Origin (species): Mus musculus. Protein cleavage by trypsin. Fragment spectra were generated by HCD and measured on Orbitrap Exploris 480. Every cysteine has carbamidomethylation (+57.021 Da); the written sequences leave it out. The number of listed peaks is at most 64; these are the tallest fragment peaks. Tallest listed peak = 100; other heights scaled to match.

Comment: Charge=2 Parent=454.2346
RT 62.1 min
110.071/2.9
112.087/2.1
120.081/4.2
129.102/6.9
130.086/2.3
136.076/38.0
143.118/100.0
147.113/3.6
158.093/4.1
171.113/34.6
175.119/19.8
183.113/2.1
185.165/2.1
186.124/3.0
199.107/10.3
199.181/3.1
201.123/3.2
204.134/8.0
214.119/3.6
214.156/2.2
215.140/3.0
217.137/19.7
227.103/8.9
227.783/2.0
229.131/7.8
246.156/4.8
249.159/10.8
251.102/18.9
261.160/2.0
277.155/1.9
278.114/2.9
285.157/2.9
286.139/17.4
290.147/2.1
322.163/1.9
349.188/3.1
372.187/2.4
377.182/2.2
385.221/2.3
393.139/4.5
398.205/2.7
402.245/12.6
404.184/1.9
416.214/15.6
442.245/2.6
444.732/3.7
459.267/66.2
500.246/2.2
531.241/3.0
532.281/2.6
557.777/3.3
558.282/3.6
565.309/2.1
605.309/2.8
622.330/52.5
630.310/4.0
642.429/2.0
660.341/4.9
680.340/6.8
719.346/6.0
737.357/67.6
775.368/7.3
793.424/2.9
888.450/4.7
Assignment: GLDYGGVAR [secure, 99%]
Mods: none
Chemical formula: C39H62N12O13
Monoisotopic mass: 906.4559 Da
Mass error: -1.4 ppm
Bonds covered: 6 of 8
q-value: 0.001
Order taken from the database: G1-L2, G6-V7
Explained peaks: 112.087 Imm-R-NH3, 136.076 Imm-Y, 143.118 a2, 158.093 y1-NH3, 171.113 b2, 175.119 y1, 214.119 int GGV, 229.131 y2-NH3, 246.156 y2, 278.114 int YGG, 285.157 int GGVA, 286.139 b3, 377.182 int YGGV, 385.221 y4-NH3, 393.139 int DYGG, 402.245 y4, 442.245 y5-NH3, 459.267 y5, 605.309 y6-NH3, 622.330 y6, 719.346 y7-H2O, 737.357 y7